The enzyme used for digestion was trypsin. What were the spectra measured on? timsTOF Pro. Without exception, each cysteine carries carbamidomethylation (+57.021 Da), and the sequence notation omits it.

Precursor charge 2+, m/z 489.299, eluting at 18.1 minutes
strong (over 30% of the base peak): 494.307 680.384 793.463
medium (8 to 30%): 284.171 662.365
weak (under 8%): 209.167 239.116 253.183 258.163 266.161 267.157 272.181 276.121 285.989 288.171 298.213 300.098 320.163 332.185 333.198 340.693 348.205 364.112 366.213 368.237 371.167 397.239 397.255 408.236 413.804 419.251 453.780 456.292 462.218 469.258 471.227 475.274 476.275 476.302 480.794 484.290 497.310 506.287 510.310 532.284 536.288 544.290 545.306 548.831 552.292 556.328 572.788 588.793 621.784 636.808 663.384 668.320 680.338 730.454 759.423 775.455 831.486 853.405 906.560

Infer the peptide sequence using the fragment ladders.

The neutral mass calculated from the precursor m/z 489.299 and charge 2+ is 976.583 Da.

From the C-terminus, the y series, with water plus one proton (19.018) as its origin:
y2 284.171: +265.153 = a mass that would fit H + K
y3 397.255: +113.084 = L/I
y4 494.307: +97.052 = P
y5 680.384: +186.077 = W
y6 793.463: +113.079 = L/I
y7 906.560: +113.097 = L/I
MH+ exceeds the last y ion by 71.03, corresponding to A

In the b series, reading runs from the N-terminus and begins at a proton (1.007):
b ion 298.213: +297.206 = a gap (residues unknown)
b ion 484.290: +186.077 = W
b ion 831.486: +347.196 = a gap (residues unknown)
From the final b ion to the full peptide (MH+, water subtracted): 128.09 = K

Given the precursor mass, the b ion at 831.486 and the y ion at 284.171 break bonds that are 137.06 apart: H

Matched peptide: ALIWPLHK. Calculated mass: 976.586 Da. Caveat: nothing in these steps tells L from I.

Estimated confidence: secure
Peak labels: y2-H2O+ = 266.161 | y2+ = 284.171 | b3+ = 298.213 | y5-NH3++ = 332.185 | y5++ = 340.693 | y6++ = 397.239 | y3+ = 397.255 | y7++ = 453.780 | b4+ = 484.290 | y4+ = 494.307 | int. LIWP = 510.310 | y5+ = 680.384 | y6+ = 793.463 | b7+ = 831.486 | y7+ = 906.560